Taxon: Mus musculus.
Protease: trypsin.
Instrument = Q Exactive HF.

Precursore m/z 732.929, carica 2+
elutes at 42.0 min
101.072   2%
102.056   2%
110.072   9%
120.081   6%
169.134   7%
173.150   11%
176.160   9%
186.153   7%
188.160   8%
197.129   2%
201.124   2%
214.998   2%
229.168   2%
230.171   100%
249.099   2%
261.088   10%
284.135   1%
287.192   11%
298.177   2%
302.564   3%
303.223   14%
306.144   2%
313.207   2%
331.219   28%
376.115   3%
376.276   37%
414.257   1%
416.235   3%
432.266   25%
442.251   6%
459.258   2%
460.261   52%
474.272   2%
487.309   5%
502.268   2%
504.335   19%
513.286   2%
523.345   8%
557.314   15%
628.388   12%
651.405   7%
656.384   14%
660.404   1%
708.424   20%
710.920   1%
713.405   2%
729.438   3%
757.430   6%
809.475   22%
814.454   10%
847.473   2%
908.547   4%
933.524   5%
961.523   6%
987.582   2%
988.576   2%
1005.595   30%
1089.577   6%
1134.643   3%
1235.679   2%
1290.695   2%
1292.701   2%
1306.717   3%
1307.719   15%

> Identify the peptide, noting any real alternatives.
[TMT6plex]-TEPVTGFQK[TMT6plex] (0.99)

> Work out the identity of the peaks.
101.072 is Imm-Q, 102.056 is Imm-E, 120.081 is Imm-F, 169.134 is internal PV-CO, 197.129 is internal PV, 201.124 is internal VT, 230.171 is whole tag, 298.177 is internal PVT, 303.223 is a1, 306.144 is internal TGF, 331.219 is b1, 376.276 is y1, 432.266 is a2, 442.251 is b2-H2O, 460.261 is b2, 487.309 is y2-NH3, 502.268 is internal PVTGF, 504.335 is y2, 557.314 is b3, 628.388 is a4, 651.405 is y3, 656.384 is b4, 708.424 is y4, 729.438 is a5, 757.430 is b5, 809.475 is y5, 814.454 is b6, 908.547 is y6, 933.524 is a7, 961.523 is b7, 987.582 is y7-H2O, 988.576 is y7-NH3, 1005.595 is y7, 1089.577 is b8, 1134.643 is y8

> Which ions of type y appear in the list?
y1, y2, y3, y4, y5, y6, y7 and y8.

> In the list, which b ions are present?
b1, b2, b3, b4, b5, b6, b7 and b8.

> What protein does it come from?
Lipoamide acyltransferase component of branched-chain alpha-keto acid dehydrogenase complex, mitochondrial (Dbt, P53395), residues 253 to 261.